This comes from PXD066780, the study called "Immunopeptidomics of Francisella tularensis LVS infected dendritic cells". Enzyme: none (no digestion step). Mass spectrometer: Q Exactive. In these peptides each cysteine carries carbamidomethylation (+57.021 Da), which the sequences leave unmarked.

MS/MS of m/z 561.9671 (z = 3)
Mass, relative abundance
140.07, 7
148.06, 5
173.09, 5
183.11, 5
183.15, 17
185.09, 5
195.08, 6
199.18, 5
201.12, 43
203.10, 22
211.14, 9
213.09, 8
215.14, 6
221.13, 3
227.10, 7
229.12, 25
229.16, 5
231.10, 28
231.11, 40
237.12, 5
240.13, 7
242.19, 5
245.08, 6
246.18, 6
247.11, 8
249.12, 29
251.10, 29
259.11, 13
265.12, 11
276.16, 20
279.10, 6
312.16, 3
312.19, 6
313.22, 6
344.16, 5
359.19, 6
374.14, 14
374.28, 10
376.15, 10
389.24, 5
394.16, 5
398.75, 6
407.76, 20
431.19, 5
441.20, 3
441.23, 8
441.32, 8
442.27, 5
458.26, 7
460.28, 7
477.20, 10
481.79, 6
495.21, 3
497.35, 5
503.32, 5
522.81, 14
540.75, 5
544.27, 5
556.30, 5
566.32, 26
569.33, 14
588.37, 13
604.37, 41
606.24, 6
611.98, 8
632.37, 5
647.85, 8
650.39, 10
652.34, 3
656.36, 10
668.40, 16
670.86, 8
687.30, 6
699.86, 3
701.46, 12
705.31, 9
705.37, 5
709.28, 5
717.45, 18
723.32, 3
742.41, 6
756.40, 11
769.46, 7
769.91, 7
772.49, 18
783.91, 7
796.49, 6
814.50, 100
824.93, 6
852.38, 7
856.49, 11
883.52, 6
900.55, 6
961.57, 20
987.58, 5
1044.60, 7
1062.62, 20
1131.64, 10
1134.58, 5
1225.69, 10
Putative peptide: VETEYTFPLTEKVK
Estimated confidence: 99%
PTMs: none
Formula: C78H122N16O25
Calculated mass: 1682.8767 Da
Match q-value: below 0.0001
Protein match: Large ribosomal subunit protein uL10 (Rplp0, P14869)
Location: 253-266
Stretches of unproven order: V1-E2, T3-E4, V13-K14
Explained peaks: 201.12 -> a_2 | 229.12 -> b_2 | 229.16 -> y_2-NH3 | 246.18 -> y_2 | 312.16 -> b_3-H2O | 312.19 -> internal PLT | 359.19 -> internal TEK | 374.28 -> y_3 | 376.15 -> internal TEY-H2O | 394.16 -> internal TEY | 398.75 -> y_7-H2O^2 | 407.76 -> y_7^2 | 441.20 -> b_4-H2O | 441.23 -> internal PLTE | 458.26 -> internal TEKV | 495.21 -> internal TEYT | 503.32 -> y_4 | 522.81 -> y_9-H2O^2 | 569.33 -> internal PLTEK | 604.37 -> y_5 | 668.40 -> internal PLTEKV | 705.31 -> b_6-H2O | 717.45 -> y_6 | 723.32 -> b_6 | 783.91 -> y_13-H2O^2 | 796.49 -> y_7-H2O | 814.50 -> y_7 | 852.38 -> b_7-H2O | 961.57 -> y_8 | 1044.60 -> y_9-H2O | 1062.62 -> y_9 | 1225.69 -> y_10